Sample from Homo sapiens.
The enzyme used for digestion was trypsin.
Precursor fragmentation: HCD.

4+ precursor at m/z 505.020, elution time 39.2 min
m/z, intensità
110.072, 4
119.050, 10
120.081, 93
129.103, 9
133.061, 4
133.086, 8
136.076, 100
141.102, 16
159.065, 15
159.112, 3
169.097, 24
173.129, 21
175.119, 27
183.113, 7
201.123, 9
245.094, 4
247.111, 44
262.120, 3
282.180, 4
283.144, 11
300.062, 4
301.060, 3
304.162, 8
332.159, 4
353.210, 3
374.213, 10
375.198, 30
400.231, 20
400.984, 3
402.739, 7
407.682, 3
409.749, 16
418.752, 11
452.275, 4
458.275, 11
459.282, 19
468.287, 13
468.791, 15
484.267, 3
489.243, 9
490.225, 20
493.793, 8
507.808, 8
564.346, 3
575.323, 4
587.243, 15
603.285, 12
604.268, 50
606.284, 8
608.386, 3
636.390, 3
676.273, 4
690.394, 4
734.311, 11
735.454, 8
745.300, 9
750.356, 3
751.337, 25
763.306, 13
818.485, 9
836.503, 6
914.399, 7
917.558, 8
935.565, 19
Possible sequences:
- KVTHAVVTVPAYFNDAQ(+0.98)R, probability 0.98
Monoisotopic mass: 2016.0429 Da
Backbone bonds with an ion: 10 of 17
Protein match: Endoplasmic reticulum chaperone BiP (HSPA5, P11021)
Position in protein: 164-181
Observed mass: 2016.051 Da
Stretches of unproven order: K1-V7, P10-A11
Interpreted peaks: 110.072: H immonium, 120.081: F immonium, 136.076: Y immonium, 141.102: int PA-CO, 169.097: int PA, 173.129: int VT-CO, 175.119: y1+, 183.113: int VT-H2O, 201.123: int VT, 262.120: int FN, 304.162: y2+, 332.159: int PAY, 375.198: y3+, 409.749: b8-H2O++, 418.752: b8++, 459.282: b9-H2O++, 468.287: b9++, 468.791: b9++ isotope, 490.225: y4+, 507.808: b10-H2O++, 587.243: y5-NH3+, 604.268: y5+, 734.311: y6-NH3+, 735.454: b7+, 751.337: y6+, 818.485: b8-H2O+, 836.503: b8+, 914.399: y7+, 917.558: b9-H2O+, 935.565: b9+